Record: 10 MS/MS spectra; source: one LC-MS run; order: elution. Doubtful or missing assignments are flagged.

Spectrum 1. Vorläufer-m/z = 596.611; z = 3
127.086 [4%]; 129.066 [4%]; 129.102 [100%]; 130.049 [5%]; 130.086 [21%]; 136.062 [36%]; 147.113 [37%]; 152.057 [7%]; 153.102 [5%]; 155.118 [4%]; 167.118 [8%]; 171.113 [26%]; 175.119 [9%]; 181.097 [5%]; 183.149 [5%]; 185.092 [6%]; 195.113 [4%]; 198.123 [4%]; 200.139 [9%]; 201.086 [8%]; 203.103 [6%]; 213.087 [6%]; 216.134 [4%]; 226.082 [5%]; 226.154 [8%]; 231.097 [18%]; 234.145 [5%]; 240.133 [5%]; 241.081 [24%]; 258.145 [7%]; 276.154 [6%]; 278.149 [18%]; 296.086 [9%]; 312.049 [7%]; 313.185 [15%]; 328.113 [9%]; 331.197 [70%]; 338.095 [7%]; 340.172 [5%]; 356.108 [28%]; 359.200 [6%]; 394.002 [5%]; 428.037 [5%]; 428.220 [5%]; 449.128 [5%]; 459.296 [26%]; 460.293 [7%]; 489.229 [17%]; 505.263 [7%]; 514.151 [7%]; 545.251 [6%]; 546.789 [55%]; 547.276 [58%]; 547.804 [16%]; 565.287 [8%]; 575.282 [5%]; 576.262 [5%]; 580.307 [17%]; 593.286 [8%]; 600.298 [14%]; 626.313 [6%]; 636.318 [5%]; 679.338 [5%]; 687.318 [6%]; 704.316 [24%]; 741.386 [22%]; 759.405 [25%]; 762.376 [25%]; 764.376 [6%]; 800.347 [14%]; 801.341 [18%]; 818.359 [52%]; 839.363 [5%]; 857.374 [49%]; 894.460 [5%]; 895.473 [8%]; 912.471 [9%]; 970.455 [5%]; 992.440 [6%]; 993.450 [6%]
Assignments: y1 +K at 147.11, y4 +PSK at 459.30, y7 +SSS[+79.9663] at 800.35, y8 +G at 857.37, y9 +L at 970.46, b2 +KS at 216.13, b5 +TGD at 489.23, b6 +S at 576.26, b7 +Q at 704.32, b8 +N at 818.36, y1-18 at 129.10, y1-17 at 130.09, y8-98 at 759.41, y8-18 at 839.36, b2-18 at 198.12, b8-17 at 801.34, internal LGS-18 at 240.13, internal LGS at 258.15, internal PSK at 313.19
First choice: KSTGDSQNLGSSS[+79.9663]PSKK - moderate; or KSTGDSQNLGSS[+79.9663]SPSKK - very weak

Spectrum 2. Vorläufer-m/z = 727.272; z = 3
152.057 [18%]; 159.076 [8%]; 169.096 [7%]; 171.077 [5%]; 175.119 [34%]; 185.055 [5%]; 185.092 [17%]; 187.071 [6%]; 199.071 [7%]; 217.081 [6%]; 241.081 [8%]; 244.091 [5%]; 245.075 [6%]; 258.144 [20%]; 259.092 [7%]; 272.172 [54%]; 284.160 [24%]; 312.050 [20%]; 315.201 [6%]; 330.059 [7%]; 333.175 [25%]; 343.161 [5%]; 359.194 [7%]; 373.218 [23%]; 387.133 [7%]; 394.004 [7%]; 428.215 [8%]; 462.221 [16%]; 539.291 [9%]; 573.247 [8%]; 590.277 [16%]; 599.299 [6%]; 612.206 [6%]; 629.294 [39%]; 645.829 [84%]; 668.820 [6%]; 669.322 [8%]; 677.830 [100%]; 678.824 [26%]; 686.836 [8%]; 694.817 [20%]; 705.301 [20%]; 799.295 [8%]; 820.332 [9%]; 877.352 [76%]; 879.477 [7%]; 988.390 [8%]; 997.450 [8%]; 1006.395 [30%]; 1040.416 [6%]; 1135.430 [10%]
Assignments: y3 +GEK at 333.18, y4 +E at 462.22, y5 +Q at 590.28, y6 +D at 705.30, y7 +D at 820.33, y8 +G at 877.35, y9 +E at 1006.40, y10 +E at 1135.43, b2 +TG at 159.08, b3 +V at 258.14, b4 +T at 359.19, y5-17 at 573.25, y9-18 at 988.39, b5-98 at 428.22
First choice: TGVTS[+79.9663]TSDSEEEGDDQEGEK - very weak; or TGVTSTS[+79.9663]DSEEEGDDQEGEK - very weak; or TGVTSTSDS[+79.9663]EEEGDDQEGEK - very weak; or TGVTST[+79.9663]SDSEEEGDDQEGEK - very weak

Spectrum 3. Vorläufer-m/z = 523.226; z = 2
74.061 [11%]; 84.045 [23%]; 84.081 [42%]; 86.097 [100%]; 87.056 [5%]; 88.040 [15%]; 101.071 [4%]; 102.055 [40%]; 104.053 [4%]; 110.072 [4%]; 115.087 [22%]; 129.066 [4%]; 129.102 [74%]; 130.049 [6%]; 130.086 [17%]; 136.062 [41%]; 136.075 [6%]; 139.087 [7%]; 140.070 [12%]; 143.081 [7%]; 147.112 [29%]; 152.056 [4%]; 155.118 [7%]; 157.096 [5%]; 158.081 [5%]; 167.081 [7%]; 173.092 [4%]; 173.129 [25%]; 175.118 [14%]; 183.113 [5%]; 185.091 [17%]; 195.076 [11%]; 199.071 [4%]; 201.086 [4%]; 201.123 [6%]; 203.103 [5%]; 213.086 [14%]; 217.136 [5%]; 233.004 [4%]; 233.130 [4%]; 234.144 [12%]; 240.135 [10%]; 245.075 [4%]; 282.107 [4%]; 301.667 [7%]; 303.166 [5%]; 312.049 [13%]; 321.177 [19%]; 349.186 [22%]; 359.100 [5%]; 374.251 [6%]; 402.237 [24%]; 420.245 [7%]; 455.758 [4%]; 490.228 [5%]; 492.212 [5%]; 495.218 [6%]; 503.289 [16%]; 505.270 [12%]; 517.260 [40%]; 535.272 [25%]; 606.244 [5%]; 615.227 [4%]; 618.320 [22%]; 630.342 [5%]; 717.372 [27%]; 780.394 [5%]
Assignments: y1 +K at 147.11, y2 +S at 234.14, y3 +S at 321.18, y4 +V at 420.25, y5 +D at 535.27, y1-18 at 129.10, y1-17 at 130.09, y3-18 at 303.17, y4-18 at 402.24, y5-18 at 517.26, y6-18 at 630.34, y7-98 at 717.37, b2-18 at 213.09, a1 at 102.06, a2 at 203.10, T immonium at 74.06, E-18 immonium at 84.05, K-17 immonium at 84.08, L/I immonium at 86.10, D immonium at 88.04
First choice: ETS[+79.9663]LDVSSK - strong; or ET[+79.9663]SLDVSSK - very weak
Calculated mass: 1044.4376 Da

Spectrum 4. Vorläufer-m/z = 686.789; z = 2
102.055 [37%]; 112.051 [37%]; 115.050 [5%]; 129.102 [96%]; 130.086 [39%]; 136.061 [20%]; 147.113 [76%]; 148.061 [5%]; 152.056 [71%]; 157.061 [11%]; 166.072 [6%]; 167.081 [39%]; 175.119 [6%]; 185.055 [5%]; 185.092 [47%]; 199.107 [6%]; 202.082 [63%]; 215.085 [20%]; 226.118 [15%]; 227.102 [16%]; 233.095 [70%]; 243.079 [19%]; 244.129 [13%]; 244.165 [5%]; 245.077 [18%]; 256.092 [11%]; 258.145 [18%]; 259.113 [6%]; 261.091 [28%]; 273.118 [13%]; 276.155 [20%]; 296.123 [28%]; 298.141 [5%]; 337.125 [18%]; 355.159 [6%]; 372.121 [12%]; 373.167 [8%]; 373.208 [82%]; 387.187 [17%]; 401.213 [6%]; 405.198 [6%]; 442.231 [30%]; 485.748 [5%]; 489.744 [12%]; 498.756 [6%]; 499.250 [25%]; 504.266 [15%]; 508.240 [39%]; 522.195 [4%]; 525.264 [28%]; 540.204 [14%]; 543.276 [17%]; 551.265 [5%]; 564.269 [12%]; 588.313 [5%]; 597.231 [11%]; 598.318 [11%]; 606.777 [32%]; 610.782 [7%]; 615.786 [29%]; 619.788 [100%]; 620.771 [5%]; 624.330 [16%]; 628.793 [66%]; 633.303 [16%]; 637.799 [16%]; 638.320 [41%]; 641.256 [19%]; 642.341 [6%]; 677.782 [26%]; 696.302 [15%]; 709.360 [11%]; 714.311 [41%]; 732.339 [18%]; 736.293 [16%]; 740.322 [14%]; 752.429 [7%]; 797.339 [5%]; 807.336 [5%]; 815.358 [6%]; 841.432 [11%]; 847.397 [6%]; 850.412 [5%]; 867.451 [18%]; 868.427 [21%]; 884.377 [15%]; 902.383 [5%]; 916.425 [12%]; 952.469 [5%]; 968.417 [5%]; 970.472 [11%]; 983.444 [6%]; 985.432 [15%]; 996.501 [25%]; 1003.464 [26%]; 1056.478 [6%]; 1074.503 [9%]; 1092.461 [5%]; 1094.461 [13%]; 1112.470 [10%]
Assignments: y1 +K at 147.11, y2 +E at 276.16, y3 +P at 373.21, y4 +S[+79.9663] at 540.20, y5 +T at 641.26, y6 +V at 740.32, y8 +DK at 983.44, b2 +EM at 261.09, y1-18 at 129.10, y1-17 at 130.09, y2-18 at 258.15, y4-98 at 442.23, y4-18 at 522.20, y5-98 at 543.28, y6-98 at 642.34, y7-18 at 850.41, b2-18 at 243.08, b3-18 at 372.12, b6-18 at 714.31, b7-18 at 815.36, a1 at 102.06, a2 at 233.10, prec-98^2 at 637.80, prec-18^2 at 677.78
First choice: EMEDKVTS[+79.9663]PEK - very strong
Calculated mass: 1371.5629 Da

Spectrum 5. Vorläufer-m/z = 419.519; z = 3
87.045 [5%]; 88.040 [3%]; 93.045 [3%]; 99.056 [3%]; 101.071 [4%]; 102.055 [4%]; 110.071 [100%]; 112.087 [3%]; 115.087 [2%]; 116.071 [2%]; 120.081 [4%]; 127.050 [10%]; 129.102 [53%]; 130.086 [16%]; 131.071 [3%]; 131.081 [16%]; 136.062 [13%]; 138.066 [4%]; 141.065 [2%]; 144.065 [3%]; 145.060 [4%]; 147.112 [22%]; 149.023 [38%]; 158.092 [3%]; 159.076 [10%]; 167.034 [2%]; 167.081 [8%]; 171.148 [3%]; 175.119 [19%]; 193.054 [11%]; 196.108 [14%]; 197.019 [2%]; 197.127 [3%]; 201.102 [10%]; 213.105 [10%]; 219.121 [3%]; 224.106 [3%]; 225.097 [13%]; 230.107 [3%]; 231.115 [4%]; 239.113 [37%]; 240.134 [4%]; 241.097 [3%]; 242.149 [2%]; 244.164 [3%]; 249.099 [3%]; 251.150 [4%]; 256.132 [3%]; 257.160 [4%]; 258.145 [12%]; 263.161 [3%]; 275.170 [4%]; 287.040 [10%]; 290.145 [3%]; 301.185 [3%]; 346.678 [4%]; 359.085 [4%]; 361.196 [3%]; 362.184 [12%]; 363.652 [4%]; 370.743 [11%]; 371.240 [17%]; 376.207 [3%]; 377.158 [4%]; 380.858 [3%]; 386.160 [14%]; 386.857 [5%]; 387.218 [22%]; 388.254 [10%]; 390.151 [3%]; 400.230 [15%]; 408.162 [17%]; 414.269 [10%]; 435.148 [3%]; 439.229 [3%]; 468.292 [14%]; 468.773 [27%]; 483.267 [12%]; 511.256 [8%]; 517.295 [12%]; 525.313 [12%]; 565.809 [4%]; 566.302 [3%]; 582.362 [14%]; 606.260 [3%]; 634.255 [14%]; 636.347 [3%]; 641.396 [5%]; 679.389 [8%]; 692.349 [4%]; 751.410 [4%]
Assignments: y1 +K at 147.11, y2 +Q at 275.17, y3 +L at 388.25, y4 +H at 525.31, y4^2 at 263.16, y6 +PE at 751.41, y6^2 at 376.21, b2 +HS at 225.10, b8^2 at 435.15, y1-18 at 129.10, y1-17 at 130.09, y2-18 at 257.16, y2-17 at 258.15, y5-18 at 636.35, y8-98^2 at 439.23, y10-98^2 at 511.26, b5-98 at 408.16, b7-98 at 634.26, b8-98^2 at 386.16, prec-98^3 at 386.86, Q immonium at 101.07, E immonium at 102.06, H immonium at 110.07
First choice: HSGGS[+79.9663]PEHLQK - very strong
Calculated mass: 1255.5347 Da

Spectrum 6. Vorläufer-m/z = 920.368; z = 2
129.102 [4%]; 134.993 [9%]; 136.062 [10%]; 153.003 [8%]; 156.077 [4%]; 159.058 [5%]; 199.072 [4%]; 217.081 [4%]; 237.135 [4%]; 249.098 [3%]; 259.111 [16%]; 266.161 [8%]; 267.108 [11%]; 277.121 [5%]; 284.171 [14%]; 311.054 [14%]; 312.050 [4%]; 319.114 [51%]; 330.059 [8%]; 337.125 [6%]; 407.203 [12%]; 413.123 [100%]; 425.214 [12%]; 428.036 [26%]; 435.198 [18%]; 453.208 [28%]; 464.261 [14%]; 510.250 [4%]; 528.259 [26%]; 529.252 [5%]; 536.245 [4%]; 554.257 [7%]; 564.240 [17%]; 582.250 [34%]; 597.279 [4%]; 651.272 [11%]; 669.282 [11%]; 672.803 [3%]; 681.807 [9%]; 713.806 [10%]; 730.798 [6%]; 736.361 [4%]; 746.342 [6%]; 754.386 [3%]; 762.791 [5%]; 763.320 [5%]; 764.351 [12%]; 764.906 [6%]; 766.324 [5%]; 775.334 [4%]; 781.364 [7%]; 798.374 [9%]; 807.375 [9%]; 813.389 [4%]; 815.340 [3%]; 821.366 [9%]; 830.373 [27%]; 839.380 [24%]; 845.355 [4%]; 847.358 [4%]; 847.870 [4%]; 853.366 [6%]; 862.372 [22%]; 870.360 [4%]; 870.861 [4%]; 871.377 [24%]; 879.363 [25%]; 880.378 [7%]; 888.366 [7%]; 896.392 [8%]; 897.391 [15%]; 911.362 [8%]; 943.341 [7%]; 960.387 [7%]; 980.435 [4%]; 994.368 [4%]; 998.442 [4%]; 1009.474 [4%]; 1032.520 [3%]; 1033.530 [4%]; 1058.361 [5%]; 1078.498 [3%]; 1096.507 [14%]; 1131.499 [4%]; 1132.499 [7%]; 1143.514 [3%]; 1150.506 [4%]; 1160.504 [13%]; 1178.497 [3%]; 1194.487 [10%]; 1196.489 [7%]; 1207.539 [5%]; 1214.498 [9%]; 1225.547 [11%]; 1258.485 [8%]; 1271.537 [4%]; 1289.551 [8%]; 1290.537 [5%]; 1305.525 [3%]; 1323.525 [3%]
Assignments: y2 +HK at 284.17, y4 +PM[+15.9949] at 528.26, y7 +TM[+15.9949]S[+79.9663] at 943.34, y8 +D at 1058.36, y10 +SI at 1258.49, y12^2 +HE at 762.79, b2 +ES at 217.08, b4 +VH at 453.21, b5 +E at 582.25, b6 +S at 669.28, b8 +ID at 897.39, b9 +T at 998.44, y1-18 at 129.10, y2-18 at 266.16, y4-64 at 464.26, y4-18 at 510.25, y5-98 at 597.28, y7-98 at 845.36, y8-98 at 960.39, y8-64 at 994.37, y10-98 at 1160.50, y10-64 at 1194.49, y11-98 at 1289.55, y11-64 at 1323.53, y12-98^2 at 713.81, y12-64^2 at 730.80, b2-18 at 199.07, b4-18 at 435.20, b5-18 at 564.24, b6-18 at 651.27, b7-18 at 764.35, b9-18 at 980.44, b11-98 at 1214.50, a4 at 425.21, a5 at 554.26, prec-98^2 at 871.38, prec-64^2 at 888.37, prec-18^2 at 911.36
First choice: ESVHESIDTM[+15.9949]S[+79.9663]PM[+15.9949]HK - very strong
Calculated mass: 1838.7216 Da

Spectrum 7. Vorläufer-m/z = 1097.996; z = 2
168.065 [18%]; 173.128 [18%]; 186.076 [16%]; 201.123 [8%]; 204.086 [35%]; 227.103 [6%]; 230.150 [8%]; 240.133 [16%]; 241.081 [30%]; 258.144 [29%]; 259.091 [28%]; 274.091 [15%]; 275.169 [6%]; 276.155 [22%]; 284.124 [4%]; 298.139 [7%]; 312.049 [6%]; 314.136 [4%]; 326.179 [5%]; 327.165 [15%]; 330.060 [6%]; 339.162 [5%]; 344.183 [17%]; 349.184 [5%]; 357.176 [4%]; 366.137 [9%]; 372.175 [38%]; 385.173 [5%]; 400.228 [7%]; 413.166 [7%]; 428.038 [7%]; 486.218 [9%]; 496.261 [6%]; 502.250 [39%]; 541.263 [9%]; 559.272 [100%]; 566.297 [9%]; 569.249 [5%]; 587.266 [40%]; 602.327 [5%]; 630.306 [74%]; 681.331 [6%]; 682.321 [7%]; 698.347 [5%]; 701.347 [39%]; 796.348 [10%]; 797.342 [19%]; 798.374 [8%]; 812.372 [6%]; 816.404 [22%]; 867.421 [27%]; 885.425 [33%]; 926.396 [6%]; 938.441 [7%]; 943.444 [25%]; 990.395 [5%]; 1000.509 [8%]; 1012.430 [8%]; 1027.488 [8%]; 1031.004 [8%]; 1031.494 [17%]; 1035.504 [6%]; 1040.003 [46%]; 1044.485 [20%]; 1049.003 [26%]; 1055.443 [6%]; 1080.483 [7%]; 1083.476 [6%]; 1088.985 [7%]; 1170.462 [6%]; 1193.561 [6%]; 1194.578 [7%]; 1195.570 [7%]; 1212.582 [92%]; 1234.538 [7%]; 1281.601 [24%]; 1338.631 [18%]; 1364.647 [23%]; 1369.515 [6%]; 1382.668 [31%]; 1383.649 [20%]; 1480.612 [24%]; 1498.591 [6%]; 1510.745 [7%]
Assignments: y2 +EK at 276.16, y4 +PE at 502.25, y5 +G at 559.27, y6 +A at 630.31, y7 +A at 701.35, y9 +NQ at 943.44, y10 +T at 1044.49, y12 +PA at 1212.58, b2 +[+42.0106]-SE at 259.09, b3 +L at 372.18, b4 +N at 486.22, b5 +T at 587.27, b7 +KT at 816.40, y2-18 at 258.14, y5-18 at 541.26, y8-17 at 812.37, y12-18 at 1194.58, y13-98 at 1281.60, y15-98 at 1510.75, y15-17^2 at 796.35, b2-18 at 241.08, b5-18 at 569.25, b8-98 at 885.43, b11-18 at 1234.54, a3 at 344.18, prec-98^2 at 1049.00, prec-18^2 at 1088.99, internal PE at 227.10, internal TK at 230.15, internal GPE at 284.12, internal ELN at 357.18, internal GPEE at 413.17
First choice: [+42.0106]-SELNTKTS[+79.9663]PATNQAAGPEEK - very strong
Calculated mass: 2193.9791 Da

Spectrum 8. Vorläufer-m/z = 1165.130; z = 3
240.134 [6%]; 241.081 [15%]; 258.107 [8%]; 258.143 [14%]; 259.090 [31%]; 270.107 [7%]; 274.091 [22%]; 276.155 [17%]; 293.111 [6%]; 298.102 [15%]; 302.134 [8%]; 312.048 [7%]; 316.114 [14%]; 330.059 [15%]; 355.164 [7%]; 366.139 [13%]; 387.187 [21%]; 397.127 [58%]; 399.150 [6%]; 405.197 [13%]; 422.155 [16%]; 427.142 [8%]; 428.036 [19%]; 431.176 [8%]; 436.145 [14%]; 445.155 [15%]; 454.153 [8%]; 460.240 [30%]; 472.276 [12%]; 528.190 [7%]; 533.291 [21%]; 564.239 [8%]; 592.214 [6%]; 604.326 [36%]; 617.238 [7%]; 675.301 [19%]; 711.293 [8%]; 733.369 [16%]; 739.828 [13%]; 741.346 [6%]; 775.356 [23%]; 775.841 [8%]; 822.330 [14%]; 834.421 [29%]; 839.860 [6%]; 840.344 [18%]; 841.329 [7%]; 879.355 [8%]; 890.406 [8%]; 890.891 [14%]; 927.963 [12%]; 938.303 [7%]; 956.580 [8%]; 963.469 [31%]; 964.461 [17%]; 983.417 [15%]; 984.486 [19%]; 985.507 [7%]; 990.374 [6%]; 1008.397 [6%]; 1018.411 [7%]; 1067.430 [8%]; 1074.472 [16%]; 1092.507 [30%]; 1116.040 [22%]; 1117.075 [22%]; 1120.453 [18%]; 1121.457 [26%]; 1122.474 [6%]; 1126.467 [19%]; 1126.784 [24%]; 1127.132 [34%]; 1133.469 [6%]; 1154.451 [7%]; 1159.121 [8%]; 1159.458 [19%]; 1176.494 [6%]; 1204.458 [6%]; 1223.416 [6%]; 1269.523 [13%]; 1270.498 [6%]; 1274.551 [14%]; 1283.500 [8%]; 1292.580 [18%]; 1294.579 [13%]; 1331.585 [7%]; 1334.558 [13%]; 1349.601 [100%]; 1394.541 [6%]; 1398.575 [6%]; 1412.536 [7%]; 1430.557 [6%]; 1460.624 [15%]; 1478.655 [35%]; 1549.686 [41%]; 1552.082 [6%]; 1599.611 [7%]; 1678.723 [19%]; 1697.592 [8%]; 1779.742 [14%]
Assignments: y2 +EK at 276.16, y3 +E at 405.20, y4 +K at 533.29, y5 +A at 604.33, y6 +E at 733.37, y7 +T at 834.42, y8 +E at 963.47, y9 +E at 1092.51, y11 +EA at 1292.58, y12 +G at 1349.60, y12^2 at 675.30, y13 +E at 1478.66, y13^2 at 739.83, y14 +A at 1549.69, y14^2 at 775.36, y15 +E at 1678.72, y15^2 at 839.86, y16 +T at 1779.74, y16^2 at 890.41, y18^2 +GE at 983.42, y21^2 +QEE at 1176.49, y23^2 +GE at 1269.52, y25^2 +EE at 1398.58, y2-18 at 258.14, y3-18 at 387.19, y11-18 at 1274.55, y12-18 at 1331.59, y13-18 at 1460.62, b8-18 at 938.30, b13-98 at 1430.56, b15-17 at 1697.59, prec-18^3 at 1159.12, prec-17^3 at 1159.46, internal EE-18 at 241.08, internal EQ at 258.11, internal EE at 259.09, internal EEG-18 at 298.10, internal TEA at 302.13, internal EEG at 316.11, internal ETEA at 431.18, internal EEGE at 445.16
First choice: EGSS[+79.9663]EKEEGEQEEGETEAEGEAEETEAKEEK - weak; or EGS[+79.9663]SEKEEGEQEEGETEAEGEAEETEAKEEK - weak

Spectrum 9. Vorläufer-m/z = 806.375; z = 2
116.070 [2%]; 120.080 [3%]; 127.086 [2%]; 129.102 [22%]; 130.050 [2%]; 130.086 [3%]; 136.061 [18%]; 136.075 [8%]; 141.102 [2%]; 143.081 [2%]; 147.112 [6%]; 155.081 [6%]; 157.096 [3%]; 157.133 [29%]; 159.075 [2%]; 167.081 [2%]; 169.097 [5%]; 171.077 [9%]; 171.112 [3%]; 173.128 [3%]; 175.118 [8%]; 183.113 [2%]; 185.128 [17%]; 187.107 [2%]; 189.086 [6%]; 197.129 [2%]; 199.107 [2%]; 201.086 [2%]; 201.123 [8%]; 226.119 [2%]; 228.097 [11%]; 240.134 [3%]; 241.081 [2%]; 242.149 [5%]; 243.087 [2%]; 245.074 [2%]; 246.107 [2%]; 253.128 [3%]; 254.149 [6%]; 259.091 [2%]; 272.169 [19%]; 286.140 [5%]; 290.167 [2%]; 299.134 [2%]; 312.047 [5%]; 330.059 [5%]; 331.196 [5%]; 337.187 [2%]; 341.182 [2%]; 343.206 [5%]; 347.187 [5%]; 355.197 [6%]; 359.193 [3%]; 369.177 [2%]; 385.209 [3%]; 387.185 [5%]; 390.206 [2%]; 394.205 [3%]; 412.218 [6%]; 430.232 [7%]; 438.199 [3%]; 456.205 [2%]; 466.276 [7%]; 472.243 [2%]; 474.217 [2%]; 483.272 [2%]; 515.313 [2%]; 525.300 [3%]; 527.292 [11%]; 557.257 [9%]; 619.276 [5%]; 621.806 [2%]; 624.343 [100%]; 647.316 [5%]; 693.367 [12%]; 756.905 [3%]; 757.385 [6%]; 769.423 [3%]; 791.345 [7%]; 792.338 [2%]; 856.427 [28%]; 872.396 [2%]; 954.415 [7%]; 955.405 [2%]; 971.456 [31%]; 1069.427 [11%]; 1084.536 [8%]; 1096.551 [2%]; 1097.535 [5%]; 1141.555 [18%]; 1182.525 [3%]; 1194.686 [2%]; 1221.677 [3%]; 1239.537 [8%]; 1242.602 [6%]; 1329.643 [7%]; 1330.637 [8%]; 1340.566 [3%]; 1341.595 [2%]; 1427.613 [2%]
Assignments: y1 +R at 175.12, y2 +P at 272.17, y3 +A at 343.21, y5 +PS at 527.29, y6 +P at 624.34, y7 +S[+79.9663] at 791.35, y8 +Y at 954.42, y9 +D at 1069.43, y11 +GL at 1239.54, y13 +ST at 1427.61, b2 +AL at 185.13, b5 +STG at 430.23, b11 at 1182.53, b13 +SA at 1340.57, y7-98 at 693.37, y7-98^2 at 347.19, y8-98 at 856.43, y9-98 at 971.46, y11-98 at 1141.56, y12-98^2 at 621.81, y13-98 at 1329.64, b3-18 at 254.15, b4-18 at 355.20, b5-18 at 412.22, b6-18 at 525.30, b11-98 at 1084.54, b13-98 at 1242.60, a2 at 157.13, prec-98^2 at 757.39, internal AP-28 at 141.10, internal TG at 159.08, internal AP at 169.10, internal ST-18 at 171.08, internal GL at 171.11, internal LS-28 at 173.13, internal LS-18 at 183.11, internal ST at 189.09, internal LS at 201.12, internal STG-18 at 228.10, internal STG at 246.11, internal GLD at 286.14, internal LSTG at 359.19, internal TGLD at 387.19, Y immonium at 136.08, y13-98 isotope at 1330.64
First choice: ALSTGLDYS[+79.9663]PPSAPR - very strong
Calculated mass: 1610.7342 Da

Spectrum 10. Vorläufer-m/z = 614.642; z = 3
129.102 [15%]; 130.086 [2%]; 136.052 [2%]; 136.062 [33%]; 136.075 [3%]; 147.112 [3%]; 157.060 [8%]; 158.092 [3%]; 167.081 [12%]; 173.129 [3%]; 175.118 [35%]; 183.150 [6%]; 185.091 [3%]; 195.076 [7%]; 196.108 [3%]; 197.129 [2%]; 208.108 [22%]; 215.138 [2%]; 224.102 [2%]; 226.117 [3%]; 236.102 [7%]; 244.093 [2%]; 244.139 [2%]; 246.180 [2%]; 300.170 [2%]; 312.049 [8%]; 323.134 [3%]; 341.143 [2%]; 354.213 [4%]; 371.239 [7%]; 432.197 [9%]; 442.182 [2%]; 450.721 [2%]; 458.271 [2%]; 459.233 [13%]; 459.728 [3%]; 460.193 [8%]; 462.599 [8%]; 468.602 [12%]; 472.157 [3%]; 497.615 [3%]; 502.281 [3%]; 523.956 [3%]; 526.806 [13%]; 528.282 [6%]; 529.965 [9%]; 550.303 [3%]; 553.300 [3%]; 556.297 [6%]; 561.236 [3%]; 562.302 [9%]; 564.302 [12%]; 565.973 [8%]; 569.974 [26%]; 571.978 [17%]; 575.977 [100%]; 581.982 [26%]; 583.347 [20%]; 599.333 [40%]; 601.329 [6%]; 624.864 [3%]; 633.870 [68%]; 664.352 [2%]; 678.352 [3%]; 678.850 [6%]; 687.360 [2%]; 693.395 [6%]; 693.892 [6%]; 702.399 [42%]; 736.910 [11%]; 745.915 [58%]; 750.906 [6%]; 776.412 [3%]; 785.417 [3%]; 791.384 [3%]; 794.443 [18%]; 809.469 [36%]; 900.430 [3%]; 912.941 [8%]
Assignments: y1 +R at 175.12, y3 +PV at 371.24, y4 +M at 502.28, y5 +P at 599.33, y5^2 at 300.17, y7 +PI at 809.47, y9^2 +SR at 526.81, y10^2 +I at 583.35, y11^2 +T at 633.87, y12^2 +H at 702.40, y13^2 +S at 745.92, y13^3 at 497.62, y14^2 +P at 794.44, y14^3 at 529.97, y1-17 at 158.09, y3-17 at 354.21, y11-18^2 at 624.86, y12-18^2 at 693.40, y12-17^2 at 693.89, y13-18^2 at 736.91, b2-98 at 157.06, b4-98 at 341.14, b15-98^2 at 785.42, prec-98^3 at 581.98, internal PS-18 at 167.08, internal PS at 185.09, internal PV at 197.13, internal TI at 215.14, internal SR at 244.14, internal TISR at 458.27
First choice: SS[+79.9663]PSHTISRPIPMPVR - moderate; or S[+79.9663]SPSHTISRPIPMPVR - very weak

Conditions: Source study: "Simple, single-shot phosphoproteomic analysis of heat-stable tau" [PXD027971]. The study's record names Macaca mulatta and Rattus norvegicus. Recorded for this sample: material: dorsolateral prefrontal cortex; time: 15.5 years of age; age group: young; extract: heat-stable fraction, TiO2 phosphopeptide enrichment. The protease here was trypsin. Spectra from Q Exactive.